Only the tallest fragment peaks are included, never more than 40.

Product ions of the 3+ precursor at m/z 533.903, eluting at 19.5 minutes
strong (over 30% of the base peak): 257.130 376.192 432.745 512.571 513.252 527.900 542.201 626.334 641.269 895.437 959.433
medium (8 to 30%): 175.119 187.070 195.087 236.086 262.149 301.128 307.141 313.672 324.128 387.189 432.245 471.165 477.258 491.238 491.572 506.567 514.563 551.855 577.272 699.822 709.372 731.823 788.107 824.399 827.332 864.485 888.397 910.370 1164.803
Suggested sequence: HGEM(+15.99)AVADM(+15.99)IHNSR [99%]
PTMs: oxidation on M4 and oxidation on M9; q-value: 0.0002; Protein match: Putative glyceraldehyde-3-phosphate dehydrogenase, phosphorylating (gap, A0A060HNE8); Taxon: Nitrososphaera viennensis; Order not shown by the fragments: none
Ions assigned:
y1+ +R: 175.119
y2+ +S: 262.149
y3+ +N: 376.192
y4+ +H: 513.252
y4++: 257.130
y5+ +I: 626.334
y5++: 313.672
y6++ +M(+15.99): 387.189
y7+ +D: 888.397
y8+ +A: 959.433
y13++: 731.823
b2+ +HG: 195.087
b3+ +E: 324.128
b4+ +M(+15.99): 471.165
b4++: 236.086
b5+ +A: 542.201
b6+ +V: 641.269
b8+ +AD: 827.332
y6-CH4SO+: 709.372
y7-CH4SO+: 824.399
y8-CH4SO+: 895.437
y13-CH4SO++: 699.822
b6-CH4SO+: 577.272
b9-CH4SO+: 910.370
precursor-CH4SO+++: 512.571
precursor-H2O+++: 527.900
GE internal: 187.070

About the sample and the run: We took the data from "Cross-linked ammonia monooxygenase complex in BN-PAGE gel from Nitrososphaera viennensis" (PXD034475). Sample species: Nitrososphaera viennensis EN76. The sample: strain: EN76; material: membrane protein complex (ammonia monooxygenase band); treatment: DSSO cross-linking; medium: freshwater medium with ammonium chloride and pyruvate, continuous culture; extract: DDM membrane extract, BN-PAGE band 7. Proteins were subjected to digestion with trypsin. Acquisition details: instrument Q Exactive HF, fragmentation HCD.